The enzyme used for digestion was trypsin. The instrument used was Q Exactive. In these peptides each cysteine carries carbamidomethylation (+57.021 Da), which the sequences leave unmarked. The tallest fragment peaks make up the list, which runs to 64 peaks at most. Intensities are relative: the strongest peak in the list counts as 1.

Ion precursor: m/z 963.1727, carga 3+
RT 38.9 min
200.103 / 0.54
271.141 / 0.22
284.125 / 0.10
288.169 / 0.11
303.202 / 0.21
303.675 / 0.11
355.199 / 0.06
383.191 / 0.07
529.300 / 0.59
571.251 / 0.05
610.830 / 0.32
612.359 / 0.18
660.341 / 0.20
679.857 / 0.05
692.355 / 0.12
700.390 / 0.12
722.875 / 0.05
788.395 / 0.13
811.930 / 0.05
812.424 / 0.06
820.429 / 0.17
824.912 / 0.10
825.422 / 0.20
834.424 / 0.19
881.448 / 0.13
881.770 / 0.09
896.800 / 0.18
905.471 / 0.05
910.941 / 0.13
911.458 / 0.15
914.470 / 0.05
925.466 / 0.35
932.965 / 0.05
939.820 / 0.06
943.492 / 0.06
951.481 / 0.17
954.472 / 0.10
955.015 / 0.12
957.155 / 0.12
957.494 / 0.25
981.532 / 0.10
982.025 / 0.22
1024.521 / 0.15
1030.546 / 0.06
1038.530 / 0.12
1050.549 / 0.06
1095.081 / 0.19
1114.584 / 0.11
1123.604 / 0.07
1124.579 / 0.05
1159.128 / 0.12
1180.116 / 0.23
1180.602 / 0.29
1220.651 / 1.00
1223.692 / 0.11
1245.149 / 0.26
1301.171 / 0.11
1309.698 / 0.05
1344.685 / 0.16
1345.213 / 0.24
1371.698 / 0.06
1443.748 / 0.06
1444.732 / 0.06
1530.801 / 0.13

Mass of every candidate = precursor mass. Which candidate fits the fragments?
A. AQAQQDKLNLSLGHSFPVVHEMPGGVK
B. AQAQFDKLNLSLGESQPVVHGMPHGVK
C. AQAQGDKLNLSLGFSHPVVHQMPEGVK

AQAQGDKLNLSLGFSHPVVHQMPEGVK, choice C.

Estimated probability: 0.99
Explained peaks: 1220.651 is y11+, 529.300 is y5+, 200.103 is b2+, 925.466 is y8+, 610.830 is y11++, 1245.149 is y23++, 957.494 is prec-NH3+++, 1180.116 is b22++, 271.141 is b3+, 982.025 is b19++, 303.202 is y3+, 825.422 is b16-H2O++, 660.341 is y6+, 834.424 is b16++, 1095.081 is y20++, 896.800 is y25+++, 1344.685 is y25++, 1024.521 is y9+, 881.448 is y16++, 1530.801 is b15+, 788.395 is y7+, 692.355 is int PVVHQM, 1159.128 is y21++, 1038.530 is y19++, 957.155 is prec-H2O+++, 1114.584 is b21++, 284.125 is int PEG, 981.532 is y18++, 824.912 is y15++, 383.191 is int PEGV, 1123.604 is y10+, 1443.748 is b14+, 812.424 is b8+, 1050.549 is b20++, 1444.732 is y13+, 571.251 is b6+, 722.875 is y13++